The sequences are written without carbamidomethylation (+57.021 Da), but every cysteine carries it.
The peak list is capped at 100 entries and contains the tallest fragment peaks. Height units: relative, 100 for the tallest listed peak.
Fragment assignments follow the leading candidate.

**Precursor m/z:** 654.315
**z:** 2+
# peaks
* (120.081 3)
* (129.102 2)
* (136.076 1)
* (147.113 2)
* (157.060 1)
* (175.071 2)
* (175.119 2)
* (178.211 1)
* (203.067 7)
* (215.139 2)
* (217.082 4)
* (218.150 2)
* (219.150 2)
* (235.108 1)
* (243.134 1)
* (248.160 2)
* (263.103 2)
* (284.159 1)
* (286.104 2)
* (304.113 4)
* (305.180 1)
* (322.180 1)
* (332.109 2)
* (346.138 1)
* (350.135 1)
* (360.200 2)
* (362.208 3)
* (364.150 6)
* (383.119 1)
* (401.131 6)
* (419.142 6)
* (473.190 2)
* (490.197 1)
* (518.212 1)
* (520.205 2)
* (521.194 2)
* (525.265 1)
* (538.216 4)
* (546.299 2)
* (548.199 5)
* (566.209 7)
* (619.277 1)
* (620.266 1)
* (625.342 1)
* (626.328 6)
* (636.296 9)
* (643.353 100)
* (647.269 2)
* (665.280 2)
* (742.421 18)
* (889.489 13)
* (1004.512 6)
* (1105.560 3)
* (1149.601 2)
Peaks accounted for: y(1) +R 175.119; y(3) +AN 360.200; y(5) +SV 546.299; y(6) +P 643.353; y(6) 2+ 322.180; y(7) +V 742.421; y(8) +F 889.489; y(9) +D 1004.512; y(10) +T 1105.560; b(2) +SD 203.067; b(3) +T 304.113; b(4) +D 419.142; b(5) +F 566.209; b(6) +V 665.280; y(6)-H2O 625.342; y(6)-NH3 626.328; b(3)-H2O 286.104; b(4)-H2O 401.131; b(5)-H2O 548.199; b(6)-H2O 647.269; a(2) 175.071; a(5) 538.216; int DT 217.082; int DF-CO 235.108; int DF 263.103; int VPS 284.159; int DTD 332.109; int TDF-H2O 346.138; int TDF 364.150; imm(F) 120.081
Call: SDTDFVPSVANR
Posterior probability: 0.99
Explained intensity: 83%; Cleavages seen: 8 of 11; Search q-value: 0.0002; Organism: Trichoplusia ni; Order not fixed by the main ion series: S1-D2, S8-V9, A10-N11

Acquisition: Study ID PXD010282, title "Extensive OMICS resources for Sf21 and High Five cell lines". The study covers Spodoptera frugiperda and Trichoplusia ni. Experimental condition: strain: High Five; material: cells; extract: tryptic peptides, high pH reversed-phase prefractionated; method: MaxQuant Andromeda peak list, HCD FTMS. The proteins had been digested by trypsin. Peaks come from MaxQuant's processed lists, in which most multiply charged fragments are given as 1+.